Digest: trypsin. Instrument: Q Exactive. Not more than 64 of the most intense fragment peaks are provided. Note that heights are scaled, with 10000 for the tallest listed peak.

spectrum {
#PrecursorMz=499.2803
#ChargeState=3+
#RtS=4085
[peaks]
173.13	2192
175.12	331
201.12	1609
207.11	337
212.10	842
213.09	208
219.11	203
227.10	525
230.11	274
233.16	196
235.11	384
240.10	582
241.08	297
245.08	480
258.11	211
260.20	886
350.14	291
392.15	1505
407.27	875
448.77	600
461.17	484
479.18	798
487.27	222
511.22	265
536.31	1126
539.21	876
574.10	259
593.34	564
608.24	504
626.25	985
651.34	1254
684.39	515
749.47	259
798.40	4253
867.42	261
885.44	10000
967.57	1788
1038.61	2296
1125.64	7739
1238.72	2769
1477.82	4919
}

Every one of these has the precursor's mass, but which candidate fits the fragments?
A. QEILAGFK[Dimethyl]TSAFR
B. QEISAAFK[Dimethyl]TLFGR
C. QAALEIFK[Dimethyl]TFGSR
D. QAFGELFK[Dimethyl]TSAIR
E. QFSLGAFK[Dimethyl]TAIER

The answer is QEISAAFK[Dimethyl]TLFGR, option B. Matched b and y ions by option: 5 for A, 10 for B, 2 for C, 2 for D and 2 for E.

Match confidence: fairly confident, 90%
Peaks accounted for: 175.12 is y1 | 593.34 is y5 | 749.47 is y6 | 448.77 is y7^2+ | 967.57 is y8 | 1038.61 is y9 | 1125.64 is y10 | 1238.72 is y11 | 684.39 is y12^2+ | 258.11 is b2 | 240.10 is b2-18 | 241.08 is b2-17 | 230.11 is a2